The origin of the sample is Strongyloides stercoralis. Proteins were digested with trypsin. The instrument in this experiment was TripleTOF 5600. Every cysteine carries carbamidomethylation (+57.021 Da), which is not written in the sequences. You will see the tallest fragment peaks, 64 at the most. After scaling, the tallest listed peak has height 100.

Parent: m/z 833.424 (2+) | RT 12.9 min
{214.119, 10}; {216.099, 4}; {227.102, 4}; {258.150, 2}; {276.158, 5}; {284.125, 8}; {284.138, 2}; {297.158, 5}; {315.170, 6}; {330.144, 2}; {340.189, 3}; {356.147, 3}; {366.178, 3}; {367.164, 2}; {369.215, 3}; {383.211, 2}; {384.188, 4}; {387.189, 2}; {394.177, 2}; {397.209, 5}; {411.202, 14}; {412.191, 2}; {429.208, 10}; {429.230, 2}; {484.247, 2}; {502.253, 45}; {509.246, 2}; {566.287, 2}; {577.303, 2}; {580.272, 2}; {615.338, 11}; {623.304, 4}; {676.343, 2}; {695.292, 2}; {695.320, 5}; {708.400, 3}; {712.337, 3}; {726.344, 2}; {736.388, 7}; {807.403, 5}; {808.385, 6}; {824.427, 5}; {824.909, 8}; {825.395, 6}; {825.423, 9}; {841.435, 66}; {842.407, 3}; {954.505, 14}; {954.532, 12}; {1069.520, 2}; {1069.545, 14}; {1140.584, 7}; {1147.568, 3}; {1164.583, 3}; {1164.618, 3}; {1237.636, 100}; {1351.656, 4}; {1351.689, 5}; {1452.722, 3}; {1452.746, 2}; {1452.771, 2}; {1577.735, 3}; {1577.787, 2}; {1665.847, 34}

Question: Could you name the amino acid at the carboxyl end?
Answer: K = lysine.

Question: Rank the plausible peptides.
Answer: VNTNPADLPELPEEK 99%

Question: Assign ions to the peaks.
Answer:
y2 +EK	276.16
y4 +PE	502.25
y5 +L	615.34
y7 +PE	841.44
y8 +L	954.51
y9 +D	1069.55
y10 +A	1140.58
y11 +P	1237.64
y12 +N	1351.69
y12^2	676.34
y13 +T	1452.72
b2 +VN	214.12
b3 +T	315.17
b4 +N	429.21
b7 +PAD	712.34
b8 +L	825.42
b11 +PEL	1164.58
y3-H2O	387.19
y4-H2O	484.25
b3-H2O	297.16
b4-H2O	411.20
b4-NH3	412.19
b6-NH3	580.27
b7-NH3	695.29
b8-H2O	807.40
b8-NH3	808.39
b11-NH3	1147.57
precursor-H2O^2	824.43
precursor-NH3^2	824.91
precursor	1665.85
internal NT	216.10
internal PE	227.10
internal PAD	284.13
internal NTN	330.14
internal LPE	340.19
internal PEE	356.15
internal TNPA	384.19
internal PADL	397.21
internal PELPE	566.29
internal PADLPE	623.30

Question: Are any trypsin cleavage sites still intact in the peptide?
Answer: None were missed.

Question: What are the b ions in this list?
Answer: b2, b3, b4, b7, b8 and b11.

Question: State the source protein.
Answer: Calponin homolog OV9M (A0AAF5D6H5), residues 310 to 324 (shared; other genes: 1).